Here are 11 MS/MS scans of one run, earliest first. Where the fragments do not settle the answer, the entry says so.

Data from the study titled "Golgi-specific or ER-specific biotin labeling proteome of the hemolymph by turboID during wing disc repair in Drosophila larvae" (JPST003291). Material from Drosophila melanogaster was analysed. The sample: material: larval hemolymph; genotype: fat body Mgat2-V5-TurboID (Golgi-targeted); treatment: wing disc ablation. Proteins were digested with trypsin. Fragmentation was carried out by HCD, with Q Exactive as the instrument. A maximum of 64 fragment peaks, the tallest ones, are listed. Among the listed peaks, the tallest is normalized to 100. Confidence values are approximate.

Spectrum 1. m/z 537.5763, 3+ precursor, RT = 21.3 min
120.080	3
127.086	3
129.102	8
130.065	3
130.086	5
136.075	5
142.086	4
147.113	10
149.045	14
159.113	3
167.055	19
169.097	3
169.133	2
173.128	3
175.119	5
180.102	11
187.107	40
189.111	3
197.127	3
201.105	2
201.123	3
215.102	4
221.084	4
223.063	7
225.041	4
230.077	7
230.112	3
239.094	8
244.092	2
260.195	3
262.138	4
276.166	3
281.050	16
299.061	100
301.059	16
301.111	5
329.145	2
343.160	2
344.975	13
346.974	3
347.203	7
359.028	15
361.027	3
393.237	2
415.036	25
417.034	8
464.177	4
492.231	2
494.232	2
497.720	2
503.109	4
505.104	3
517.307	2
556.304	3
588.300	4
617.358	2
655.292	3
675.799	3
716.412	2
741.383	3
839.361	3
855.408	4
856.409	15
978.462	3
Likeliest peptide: LM[Oxidation]GLGEHW[Oxidation]YTEDK (0.40)
Annotated peaks:
129.10,y1-18
130.09,y1-17
136.08,immonium Y
147.11,y1
197.13,b2-64
262.14,y2
492.23,y4
497.72,y7(2+)
655.29,y5
675.80,y11(2+)
839.36,y6-18

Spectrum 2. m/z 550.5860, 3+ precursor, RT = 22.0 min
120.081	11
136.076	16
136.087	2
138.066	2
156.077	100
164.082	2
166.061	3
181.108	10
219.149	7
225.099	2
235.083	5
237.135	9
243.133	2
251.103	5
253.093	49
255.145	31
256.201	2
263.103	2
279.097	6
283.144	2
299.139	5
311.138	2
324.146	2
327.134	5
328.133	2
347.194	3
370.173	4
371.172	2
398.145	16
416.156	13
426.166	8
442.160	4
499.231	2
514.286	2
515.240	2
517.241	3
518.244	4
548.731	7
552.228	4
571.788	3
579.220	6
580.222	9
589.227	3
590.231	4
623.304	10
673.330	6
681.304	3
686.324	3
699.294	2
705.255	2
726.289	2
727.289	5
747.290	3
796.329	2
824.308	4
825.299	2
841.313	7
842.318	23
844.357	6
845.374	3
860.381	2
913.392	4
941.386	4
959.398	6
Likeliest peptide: unknown

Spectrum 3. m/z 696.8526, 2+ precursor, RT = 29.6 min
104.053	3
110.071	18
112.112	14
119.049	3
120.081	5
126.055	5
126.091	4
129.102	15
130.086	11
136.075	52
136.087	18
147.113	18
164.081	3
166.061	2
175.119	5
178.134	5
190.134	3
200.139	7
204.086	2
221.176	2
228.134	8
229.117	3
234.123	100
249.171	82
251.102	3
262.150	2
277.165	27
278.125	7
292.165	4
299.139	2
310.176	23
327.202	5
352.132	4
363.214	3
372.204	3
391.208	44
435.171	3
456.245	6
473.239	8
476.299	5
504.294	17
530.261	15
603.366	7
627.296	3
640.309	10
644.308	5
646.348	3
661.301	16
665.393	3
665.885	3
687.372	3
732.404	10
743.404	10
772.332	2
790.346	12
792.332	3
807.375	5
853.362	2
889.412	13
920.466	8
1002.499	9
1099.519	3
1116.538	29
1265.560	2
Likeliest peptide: [Delta:H(2)C(2)]-IHNIVEMGYYK (0.90)
Mods: an acetaldehyde adduct on the N-terminus; Taxon: Drosophila melanogaster; Stretches of unproven order: I1-H2
Annotated peaks:
104.05,immonium M
110.07,immonium H
112.11,a1
129.10,y1-18
130.09,y1-17
136.08,immonium Y
147.11,y1
200.14,internal NI-28
228.13,internal NI
229.12,internal VE
249.17,a2
277.17,b2
292.17,y2-18
310.18,y2
327.20,internal NIV
352.13,internal MGY
363.21,a3
391.21,b3
456.25,internal NIVE
473.24,y3
476.30,a4
504.29,b4
530.26,y4
603.37,b5
661.30,y5
732.40,b6
772.33,y6-18
790.35,y6
889.41,y7
920.47,b8
1002.50,y8
1099.52,y9-17
1116.54,y9

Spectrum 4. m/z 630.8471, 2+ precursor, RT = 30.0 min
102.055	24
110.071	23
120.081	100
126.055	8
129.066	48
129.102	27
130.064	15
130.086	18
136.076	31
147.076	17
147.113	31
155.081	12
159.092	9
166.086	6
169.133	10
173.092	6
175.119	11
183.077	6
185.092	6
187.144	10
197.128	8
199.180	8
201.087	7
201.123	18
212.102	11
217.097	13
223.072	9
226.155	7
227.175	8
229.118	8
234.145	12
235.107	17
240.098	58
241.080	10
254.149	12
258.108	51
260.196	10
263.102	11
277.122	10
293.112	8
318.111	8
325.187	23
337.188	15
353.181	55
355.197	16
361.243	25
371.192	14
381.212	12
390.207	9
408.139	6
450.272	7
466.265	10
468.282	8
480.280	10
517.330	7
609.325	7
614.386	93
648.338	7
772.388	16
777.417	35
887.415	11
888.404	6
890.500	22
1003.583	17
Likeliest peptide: EQLLM[Dioxidation]PGVTLK (0.90)
Mods: dioxidation on M5; Taxon: Drosophila melanogaster; Stretches of unproven order: E1-Q2, G7-V8
Annotated peaks:
102.06,a1
129.10,y1-18
130.09,y1-17
147.11,y1
155.08,internal PG
199.18,internal LL-28
201.12,internal VT
227.18,internal LL
240.10,b2-18
241.08,b2-17
254.15,internal PGV
258.11,b2
260.20,y2
277.12,internal LM[Dioxidation]
318.11,internal M[Dioxidation]PG
353.18,b3-18
355.20,internal PGVT
361.24,y3
371.19,b3
390.21,internal LLM[Dioxidation]
466.27,b4-18
468.28,internal PGVTL
517.33,y5
614.39,y6
777.42,y7
890.50,y8
1003.58,y9

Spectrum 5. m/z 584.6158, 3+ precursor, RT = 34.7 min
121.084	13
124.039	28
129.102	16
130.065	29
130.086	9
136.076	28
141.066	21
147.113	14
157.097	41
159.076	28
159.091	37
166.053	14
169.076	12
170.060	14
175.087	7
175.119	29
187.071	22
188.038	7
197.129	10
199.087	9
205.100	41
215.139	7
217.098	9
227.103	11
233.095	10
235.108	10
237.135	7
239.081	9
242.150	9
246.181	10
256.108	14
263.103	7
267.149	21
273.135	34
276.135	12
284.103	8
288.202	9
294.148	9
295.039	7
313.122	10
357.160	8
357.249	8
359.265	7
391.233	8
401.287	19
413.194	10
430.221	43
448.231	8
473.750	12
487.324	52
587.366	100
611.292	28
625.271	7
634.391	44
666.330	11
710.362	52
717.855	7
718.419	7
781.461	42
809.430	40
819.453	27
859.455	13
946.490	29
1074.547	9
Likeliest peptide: NWETFQHVVYW[Oxidation]AR (0.75)
Annotated peaks:
136.08,immonium Y
159.09,immonium W
175.12,y1
273.14,a2
284.10,b2-17
413.19,internal FQH
430.22,y3-18
448.23,y3
473.75,y7(2+)
611.29,y4
710.36,y5
809.43,y6
946.49,y7
1074.55,y8

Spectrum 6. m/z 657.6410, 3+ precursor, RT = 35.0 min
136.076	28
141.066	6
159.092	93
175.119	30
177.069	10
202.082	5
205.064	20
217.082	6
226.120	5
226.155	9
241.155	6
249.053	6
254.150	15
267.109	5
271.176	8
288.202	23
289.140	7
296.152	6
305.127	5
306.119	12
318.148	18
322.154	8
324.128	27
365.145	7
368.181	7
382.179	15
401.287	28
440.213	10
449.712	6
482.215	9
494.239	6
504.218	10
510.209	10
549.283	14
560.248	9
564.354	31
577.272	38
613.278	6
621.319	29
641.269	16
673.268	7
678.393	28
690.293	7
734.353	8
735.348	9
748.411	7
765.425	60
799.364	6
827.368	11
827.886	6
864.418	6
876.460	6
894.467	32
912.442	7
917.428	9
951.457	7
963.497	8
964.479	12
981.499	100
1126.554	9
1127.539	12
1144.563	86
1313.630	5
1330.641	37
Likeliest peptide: M[Oxidation]GLGEHWYSESNYILR (0.99)
Mods: oxidation on M1; Taxon: Drosophila melanogaster; Stretches of unproven order: G4-E5
Annotated peaks:
136.08,immonium Y
141.07,b2-64
159.09,immonium W
175.12,y1
177.07,a2
202.08,internal SN
205.06,b2
217.08,internal SE
254.15,b3-64
267.11,internal EH
271.18,y2-17
288.20,y2
306.12,internal GEH-18
318.15,b3
324.13,internal GEH
365.15,internal SNY
401.29,y3
440.21,b5-64
510.21,internal GEHW
564.35,y4
577.27,b6-64
613.28,a6
641.27,b6
678.39,y5
734.35,y11(2+)
765.43,y6
876.46,y7-18
894.47,y7
912.44,y15(2+)
963.50,y8-18
964.48,y8-17
981.50,y8
1126.55,y9-18
1127.54,y9-17
1144.56,y9
1330.64,y10

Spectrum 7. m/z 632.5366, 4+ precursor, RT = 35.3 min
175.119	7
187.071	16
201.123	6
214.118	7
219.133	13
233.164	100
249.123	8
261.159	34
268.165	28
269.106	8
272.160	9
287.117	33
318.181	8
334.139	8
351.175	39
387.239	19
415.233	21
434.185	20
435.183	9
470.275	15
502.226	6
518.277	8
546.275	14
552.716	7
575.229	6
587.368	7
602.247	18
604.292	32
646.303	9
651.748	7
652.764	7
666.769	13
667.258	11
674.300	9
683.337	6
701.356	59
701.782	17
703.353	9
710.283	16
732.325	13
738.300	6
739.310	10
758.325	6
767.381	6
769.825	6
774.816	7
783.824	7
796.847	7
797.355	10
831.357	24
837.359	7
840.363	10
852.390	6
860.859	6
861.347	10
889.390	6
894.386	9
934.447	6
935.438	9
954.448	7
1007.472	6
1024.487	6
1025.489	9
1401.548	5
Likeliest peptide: FIVNEGHHYGHGDESFPGLFMH (0.90)
Mods: none; Taxon: Drosophila melanogaster; Stretches of unproven order: F1-I2, V3-H8, Y9-H11, G12-D13, G18-L19, M21-H22
Annotated peaks:
187.07,internal EG
214.12,internal VN
233.16,a2
261.16,b2
268.17,internal PGL
269.11,y2-18
287.12,y2
318.18,internal GLF
351.18,y6(2+)
415.23,internal FPGL
434.19,y3
546.28,internal PGLFM
604.29,y5
646.30,b11(2+)
732.33,b13(2+)
796.85,b14(2+)
797.36,b14(2+)+i
831.36,b15-18(2+)
840.36,b15(2+)
934.45,b8
935.44,y8

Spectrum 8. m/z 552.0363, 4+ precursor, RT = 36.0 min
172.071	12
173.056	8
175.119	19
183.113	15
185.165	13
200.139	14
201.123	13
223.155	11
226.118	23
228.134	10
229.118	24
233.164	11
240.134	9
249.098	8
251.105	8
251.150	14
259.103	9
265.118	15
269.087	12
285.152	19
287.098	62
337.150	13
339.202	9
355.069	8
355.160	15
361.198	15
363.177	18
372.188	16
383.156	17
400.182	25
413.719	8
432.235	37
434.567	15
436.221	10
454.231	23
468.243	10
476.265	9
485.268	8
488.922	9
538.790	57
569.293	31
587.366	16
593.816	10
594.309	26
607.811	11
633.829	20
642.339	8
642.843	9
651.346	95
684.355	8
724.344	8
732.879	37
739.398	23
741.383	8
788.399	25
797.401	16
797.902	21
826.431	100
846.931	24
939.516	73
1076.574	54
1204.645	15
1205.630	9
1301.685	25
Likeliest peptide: LN[Deamidated]GNLVEYPQHLSGLHAWR (0.95)
Mods: deamidation on N2; Taxon: Drosophila melanogaster; Stretches of unproven order: L1-N2, G3-N4, P9-Q10
Annotated peaks:
172.07,internal GN
173.06,internal N[Deamidated]G
175.12,y1
201.12,a2
223.16,internal HL-28
226.12,internal PQ
228.13,y5(3+)
229.12,b2
251.15,internal HL
285.15,y4(2+)
287.10,internal N[Deamidated]GN
361.20,y2
363.18,internal PQH
372.19,a4
383.16,b4-17
400.18,b4
413.72,y7(2+)
432.24,y3
434.57,y11(3+)
476.27,internal PQHL
488.92,y12(3+)
538.79,y9(2+)
569.29,y4
593.82,y10-18(2+)
594.31,y10-17(2+)
642.34,y11-18(2+)
642.84,y11-18(2+)+i
651.35,y11(2+)
724.34,b7-17
732.88,y12(2+)
739.40,y6
741.38,b7
788.40,y13-18(2+)
797.40,y13(2+)
797.90,y13(2+)+i
826.43,y7
846.93,y14(2+)
939.52,y8
1076.57,y9
1301.69,y11

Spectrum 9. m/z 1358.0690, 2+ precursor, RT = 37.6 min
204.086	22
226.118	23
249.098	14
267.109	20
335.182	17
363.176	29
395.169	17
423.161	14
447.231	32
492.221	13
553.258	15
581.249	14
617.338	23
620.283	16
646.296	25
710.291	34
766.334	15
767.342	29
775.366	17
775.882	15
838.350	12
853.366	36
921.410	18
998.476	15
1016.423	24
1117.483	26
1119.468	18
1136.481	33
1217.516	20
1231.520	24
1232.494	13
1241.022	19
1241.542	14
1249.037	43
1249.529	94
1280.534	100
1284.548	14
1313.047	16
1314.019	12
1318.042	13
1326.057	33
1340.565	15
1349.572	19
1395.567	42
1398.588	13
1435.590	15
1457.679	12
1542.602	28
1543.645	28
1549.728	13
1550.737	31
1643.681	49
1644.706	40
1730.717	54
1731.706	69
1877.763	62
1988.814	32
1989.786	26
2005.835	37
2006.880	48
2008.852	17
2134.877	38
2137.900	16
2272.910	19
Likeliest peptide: M[+15.9949]APQHEQFSTFDYTYSC[+45.9877]GIGSGAR (0.90)
Taxon: Drosophila melanogaster
Annotated peaks:
226.12,internal PQ
249.10,internal HE-18
267.11,internal HE
363.18,internal PQH
395.17,internal QHE
447.23,y5
492.22,internal PQHE
553.26,a5
581.25,b5
617.34,y7
620.28,internal PQHEQ
646.30,b6-64
710.29,b6
766.33,y8
767.34,internal PQHEQF
838.35,b7
853.37,y9
1016.42,y10
1117.48,y11
1136.48,y20(2+)
1249.04,y22(2+)
1249.53,y22(2+)+i
1280.53,y12
1284.55,y23(2+)
1349.57,prec-17(2+)
1395.57,y13
1435.59,b12
1643.68,y15
1730.72,y16
1731.71,y16+i
1877.76,y17
1988.81,y18-17
2005.84,y18
2134.88,y19

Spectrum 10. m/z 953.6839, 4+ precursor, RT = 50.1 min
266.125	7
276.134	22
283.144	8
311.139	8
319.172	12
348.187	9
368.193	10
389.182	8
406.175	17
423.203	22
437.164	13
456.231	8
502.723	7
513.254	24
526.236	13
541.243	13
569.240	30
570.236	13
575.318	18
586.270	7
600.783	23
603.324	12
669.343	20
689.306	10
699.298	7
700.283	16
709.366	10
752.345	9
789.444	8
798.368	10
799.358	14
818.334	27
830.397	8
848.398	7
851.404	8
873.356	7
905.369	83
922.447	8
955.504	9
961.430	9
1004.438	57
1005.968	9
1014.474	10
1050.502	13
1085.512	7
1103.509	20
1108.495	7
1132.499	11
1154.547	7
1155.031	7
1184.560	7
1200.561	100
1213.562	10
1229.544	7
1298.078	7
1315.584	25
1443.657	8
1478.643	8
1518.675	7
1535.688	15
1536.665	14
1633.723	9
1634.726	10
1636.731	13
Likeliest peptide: QFFYMVYPYHQPEVAQFTGYDPVVSC[+45.9877]GVGHGSR (0.90)
Taxon: Drosophila melanogaster
Annotated peaks:
266.13,internal HQ
276.13,b2
283.14,internal FY-28
311.14,internal FY
319.17,y3
406.18,b3-17
423.20,b3
437.16,internal TGYD
456.23,y4
502.72,y10(2+)
513.25,y5
569.24,b4-17
586.27,b4
600.78,y12(2+)
669.34,y7
699.30,b5-18
700.28,b5-17
798.37,b6-18
799.36,b6-17
818.33,y8
905.37,y9
961.43,b7-18
1004.44,y10
1005.97,b16-18(2+)
1103.51,y11
1200.56,y12
1298.08,b21-17(2+)
1315.58,y13
1478.64,y14
1535.69,y15
1636.73,y16

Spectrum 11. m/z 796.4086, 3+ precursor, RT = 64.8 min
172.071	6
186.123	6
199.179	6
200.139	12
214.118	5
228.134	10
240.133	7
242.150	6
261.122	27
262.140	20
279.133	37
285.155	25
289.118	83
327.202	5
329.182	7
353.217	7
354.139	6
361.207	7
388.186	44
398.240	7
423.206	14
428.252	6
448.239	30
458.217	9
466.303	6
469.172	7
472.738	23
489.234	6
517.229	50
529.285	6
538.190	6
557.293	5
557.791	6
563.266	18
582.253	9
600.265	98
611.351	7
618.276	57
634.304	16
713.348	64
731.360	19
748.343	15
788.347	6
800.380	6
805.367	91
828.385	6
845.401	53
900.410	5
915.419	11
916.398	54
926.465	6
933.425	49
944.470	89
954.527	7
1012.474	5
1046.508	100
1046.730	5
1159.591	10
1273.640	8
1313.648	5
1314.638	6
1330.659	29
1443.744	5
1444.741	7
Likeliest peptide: [Delta:H(2)C(2)]-FDVETINVLGNIIQGNADSVDK (0.85)
Mods: an acetaldehyde adduct on the N-terminus; Taxon: Drosophila melanogaster; Stretches of unproven order: F1-D2, D21-K22
Annotated peaks:
172.07,internal GN
186.12,internal NV-28
200.14,internal IN-28
214.12,internal NV
228.13,internal IN
242.15,internal IQ
261.12,a2
262.14,y2
285.16,internal LGN
289.12,b2
327.20,internal INV
329.18,internal TIN
361.21,y3
388.19,b3
398.24,internal LGNI
428.25,internal TINV
448.24,y4
489.23,a4
517.23,b4
563.27,y5
600.27,b5-18
618.28,b5
634.30,y6
713.35,b6-18
731.36,b6
748.34,y7
788.35,y8-17
805.37,y8
845.40,b7
915.42,y9-18
916.40,y9-17
926.47,b8-18
933.43,y9
944.47,b8
1046.51,y10
1159.59,y11
1273.64,y12
1330.66,y13
1443.74,y14
1444.74,y14+i